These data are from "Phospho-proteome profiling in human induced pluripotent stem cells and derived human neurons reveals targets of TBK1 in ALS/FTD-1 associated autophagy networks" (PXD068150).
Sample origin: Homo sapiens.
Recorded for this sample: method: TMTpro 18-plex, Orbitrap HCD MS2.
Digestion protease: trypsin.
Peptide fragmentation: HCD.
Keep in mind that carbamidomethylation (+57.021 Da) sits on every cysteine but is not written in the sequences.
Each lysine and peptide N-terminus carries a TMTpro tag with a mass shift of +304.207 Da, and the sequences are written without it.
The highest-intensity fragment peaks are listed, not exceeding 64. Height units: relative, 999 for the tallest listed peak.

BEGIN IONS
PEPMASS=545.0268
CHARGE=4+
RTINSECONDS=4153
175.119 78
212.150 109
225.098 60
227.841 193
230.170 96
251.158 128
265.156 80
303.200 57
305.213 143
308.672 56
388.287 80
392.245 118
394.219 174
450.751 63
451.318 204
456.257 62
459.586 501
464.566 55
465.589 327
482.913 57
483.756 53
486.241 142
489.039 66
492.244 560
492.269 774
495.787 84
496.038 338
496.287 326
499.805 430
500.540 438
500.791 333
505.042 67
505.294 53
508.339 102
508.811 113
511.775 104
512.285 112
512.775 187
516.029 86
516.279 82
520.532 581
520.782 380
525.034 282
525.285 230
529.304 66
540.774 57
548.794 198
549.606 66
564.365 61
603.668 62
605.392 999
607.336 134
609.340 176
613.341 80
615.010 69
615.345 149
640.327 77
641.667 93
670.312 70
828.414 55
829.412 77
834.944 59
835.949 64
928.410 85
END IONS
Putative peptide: SHSAGRT(ph)PGRT(ph)PGK
Posterior probability: 99%
PTMs: phosphorylation on T7 and phosphorylation on T11
Molecular formula: C73[13C]14H149N25[15N]4O31P2
Calculated monoisotopic mass: 2176.0801 Da
Mass error: -0.9 ppm
Bonds covered: 9 of 13
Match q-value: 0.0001
Precursor neutral mass: 2176.078 Da
Labelled peaks:
265.156 b2++
303.200 y3++
305.213 intact tag
308.672 b3++
392.245 b1
450.751 b6++
451.318 y1
464.566 b10+++
492.269 b7-H3PO4++
499.805 y7-H3PO4++
508.339 y2
520.532 prec-H3PO4++++
520.782 prec-H3PO4++++ 13C
529.304 b2
540.774 prec-NH3++++
548.794 y7++
605.392 y3